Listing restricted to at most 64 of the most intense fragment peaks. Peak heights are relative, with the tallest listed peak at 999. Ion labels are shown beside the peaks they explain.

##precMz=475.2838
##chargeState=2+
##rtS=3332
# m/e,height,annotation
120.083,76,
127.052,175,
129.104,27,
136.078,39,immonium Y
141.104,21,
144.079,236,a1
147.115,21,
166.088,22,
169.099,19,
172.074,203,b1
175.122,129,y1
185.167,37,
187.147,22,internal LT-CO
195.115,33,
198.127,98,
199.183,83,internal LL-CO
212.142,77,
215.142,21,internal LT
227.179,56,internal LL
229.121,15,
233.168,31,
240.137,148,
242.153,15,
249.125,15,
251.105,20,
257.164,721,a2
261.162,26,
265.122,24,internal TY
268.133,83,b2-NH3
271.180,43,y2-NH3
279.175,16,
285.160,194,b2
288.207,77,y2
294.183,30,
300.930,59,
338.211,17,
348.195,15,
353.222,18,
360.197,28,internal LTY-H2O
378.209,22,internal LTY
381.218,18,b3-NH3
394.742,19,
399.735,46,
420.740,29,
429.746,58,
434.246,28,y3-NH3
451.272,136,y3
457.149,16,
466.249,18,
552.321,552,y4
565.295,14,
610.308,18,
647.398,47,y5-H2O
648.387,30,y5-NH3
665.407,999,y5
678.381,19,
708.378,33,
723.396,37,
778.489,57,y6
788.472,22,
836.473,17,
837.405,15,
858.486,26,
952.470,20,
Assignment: (+57.02)-NLLTYLR (prob. 85%)
Modified residues: carbamidomethylation on the N-terminus
Elemental formula: C43H72N12O12
Matched intensity: 73%
Bonds covered: 6 of 6
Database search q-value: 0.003
Order not shown by the fragments: none

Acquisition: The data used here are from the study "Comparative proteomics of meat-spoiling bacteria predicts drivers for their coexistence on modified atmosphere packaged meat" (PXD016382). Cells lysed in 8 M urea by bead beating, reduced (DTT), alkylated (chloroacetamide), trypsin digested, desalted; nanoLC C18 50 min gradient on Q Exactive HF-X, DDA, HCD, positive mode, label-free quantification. Experimental condition: material: bacterial cells; medium: meat simulation medium; time: exponential growth phase. Digestion: trypsin. Tandem mass spectra were obtained on Q Exactive HF-X by means of HCD fragmentation.